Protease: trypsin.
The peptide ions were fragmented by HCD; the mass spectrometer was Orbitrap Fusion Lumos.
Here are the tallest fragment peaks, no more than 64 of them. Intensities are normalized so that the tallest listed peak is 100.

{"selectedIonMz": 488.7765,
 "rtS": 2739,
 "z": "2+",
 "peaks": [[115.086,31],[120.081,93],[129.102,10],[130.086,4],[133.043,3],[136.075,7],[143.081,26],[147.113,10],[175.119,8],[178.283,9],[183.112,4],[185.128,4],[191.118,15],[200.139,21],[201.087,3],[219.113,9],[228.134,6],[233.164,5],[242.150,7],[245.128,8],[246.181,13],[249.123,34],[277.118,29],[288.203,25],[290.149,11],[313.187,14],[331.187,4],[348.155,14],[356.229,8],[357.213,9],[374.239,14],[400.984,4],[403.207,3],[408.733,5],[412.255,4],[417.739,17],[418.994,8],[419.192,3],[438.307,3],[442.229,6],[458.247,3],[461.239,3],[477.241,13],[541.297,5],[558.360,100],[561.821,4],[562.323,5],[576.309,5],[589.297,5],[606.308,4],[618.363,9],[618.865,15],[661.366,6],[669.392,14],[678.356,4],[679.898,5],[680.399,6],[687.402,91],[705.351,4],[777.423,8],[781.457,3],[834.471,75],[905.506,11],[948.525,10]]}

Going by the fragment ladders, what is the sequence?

Precursor record: m/z 488.7765 | charge 2+ | neutral mass 975.538 Da.

From a start of water plus a proton (19.018), the y ions read from the C-terminal end:
y1 147.113: +128.095 = K
y2 246.181: +99.068 = V
y3 374.239: +128.058 = Q
y5 558.360: +184.121 = possibly A + L/I (order not shown)
y6 687.402: +129.042 = E
y7 834.471: +147.069 = F
y8 905.506: +71.035 = A
Mass difference, last y ion to MH+: 71.04 = A

Here is the b series, read from the N-terminus and starting from a proton (1.007):
b2 143.081: +142.074 = perhaps A + A
b3 290.149: +147.068 = F
b4 419.192: +129.043 = E

Reading, N- to C-terminus: AAFE<gap 184.121>QVK (unresolved stretches are given as masses).

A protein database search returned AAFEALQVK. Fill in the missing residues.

AL accounts for the 184.121 gap (calc. 184.121).
The peptide's calculated mass is 975.539 Da.

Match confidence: 99%
Peak labels:
- y5, 558.36
- imm(F), 120.08
- y6, 687.40
- y7, 834.47
- internal-FE-CO, 249.12
- a2, 115.09
- internal-FE, 277.12
- b2, 143.08
- internal-QV-CO, 200.14
- y7++, 417.74
- internal-AF-CO, 191.12
- internal-ALQ, 313.19
- internal-AFE, 348.16
- y6-H2O, 669.39
- y3, 374.24
- y2, 246.18
- y8, 905.51
- b3, 290.15
- y1-H2O, 129.10
- y1, 147.11
- internal-AF, 219.11
- y3-NH3, 357.21
- y3-H2O, 356.23
- internal-LQ, 242.15
- internal-QV, 228.13
- internal-EALQ, 442.23
- y7-H2O++, 408.73
- internal-ALQV, 412.26
- internal-AL, 185.13
- y1-NH3, 130.09
- b4, 419.19
- internal-EA, 201.09
- internal-FEAL, 461.24